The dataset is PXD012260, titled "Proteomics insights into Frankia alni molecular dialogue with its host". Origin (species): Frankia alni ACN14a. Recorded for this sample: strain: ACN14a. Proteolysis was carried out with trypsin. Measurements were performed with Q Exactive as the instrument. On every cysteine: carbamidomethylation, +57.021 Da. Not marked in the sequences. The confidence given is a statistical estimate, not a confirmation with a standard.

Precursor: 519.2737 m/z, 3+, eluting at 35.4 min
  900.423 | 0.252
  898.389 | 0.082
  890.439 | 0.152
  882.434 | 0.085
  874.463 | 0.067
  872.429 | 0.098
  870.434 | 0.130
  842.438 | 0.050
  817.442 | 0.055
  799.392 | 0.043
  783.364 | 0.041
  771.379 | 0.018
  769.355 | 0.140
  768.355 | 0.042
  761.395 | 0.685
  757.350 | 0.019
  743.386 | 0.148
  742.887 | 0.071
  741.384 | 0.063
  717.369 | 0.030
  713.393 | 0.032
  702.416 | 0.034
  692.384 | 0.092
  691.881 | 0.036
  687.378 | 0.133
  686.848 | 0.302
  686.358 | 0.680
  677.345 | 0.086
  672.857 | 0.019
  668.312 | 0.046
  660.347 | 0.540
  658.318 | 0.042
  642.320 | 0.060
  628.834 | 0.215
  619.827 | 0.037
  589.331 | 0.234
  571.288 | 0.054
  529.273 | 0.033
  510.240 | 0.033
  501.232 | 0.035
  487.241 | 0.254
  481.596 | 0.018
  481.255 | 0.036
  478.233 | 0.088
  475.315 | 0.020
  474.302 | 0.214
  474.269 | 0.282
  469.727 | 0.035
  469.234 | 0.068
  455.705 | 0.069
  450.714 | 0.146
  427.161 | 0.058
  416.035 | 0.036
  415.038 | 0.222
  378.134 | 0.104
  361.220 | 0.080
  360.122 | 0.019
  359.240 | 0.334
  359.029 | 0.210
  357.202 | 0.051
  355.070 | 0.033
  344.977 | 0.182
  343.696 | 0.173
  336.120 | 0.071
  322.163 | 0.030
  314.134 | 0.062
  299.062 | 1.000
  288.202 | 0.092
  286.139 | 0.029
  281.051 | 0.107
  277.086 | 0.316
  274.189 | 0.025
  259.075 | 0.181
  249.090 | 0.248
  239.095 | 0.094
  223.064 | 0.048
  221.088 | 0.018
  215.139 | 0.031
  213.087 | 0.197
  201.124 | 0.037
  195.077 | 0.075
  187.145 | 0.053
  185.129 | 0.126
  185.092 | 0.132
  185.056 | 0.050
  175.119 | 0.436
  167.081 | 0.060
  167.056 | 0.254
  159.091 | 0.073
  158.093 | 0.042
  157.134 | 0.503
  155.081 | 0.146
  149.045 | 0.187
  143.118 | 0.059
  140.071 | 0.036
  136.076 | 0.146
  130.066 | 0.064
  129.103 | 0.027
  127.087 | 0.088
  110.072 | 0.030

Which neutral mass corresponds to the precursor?
1554.799 Da [(m/z − 1.00728) × 3].

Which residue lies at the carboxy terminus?
Arginine, i.e. R.

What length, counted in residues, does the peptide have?
Length: 14 residues.

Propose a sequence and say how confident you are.
ALDGREVEPDLSVR (confidence 0.99)

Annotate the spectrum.
a2 at 157.13 | y1-17 at 158.09 | y1 at 175.12 | b2 at 185.13 | y2 at 274.19 | internal LDG at 286.14 | y6(2+) at 343.70 | y3 at 361.22 | y4 at 474.30 | y5 at 589.33 | y11-18(2+) at 619.83 | y11(2+) at 628.83 | b6 at 642.32 | y12-18(2+) at 677.35 | a7 at 713.39 | b7 at 741.38 | y13(2+) at 742.89 | a8 at 842.44 | b8 at 870.43

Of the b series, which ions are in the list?
b2, b6, b7 and b8.

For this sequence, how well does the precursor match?
Computed m/z 519.2740, giving -0.6 ppm error.

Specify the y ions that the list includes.
y1, y2, y3, y4, y5, y6, y11 and y13.

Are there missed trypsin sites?
1, located after R5.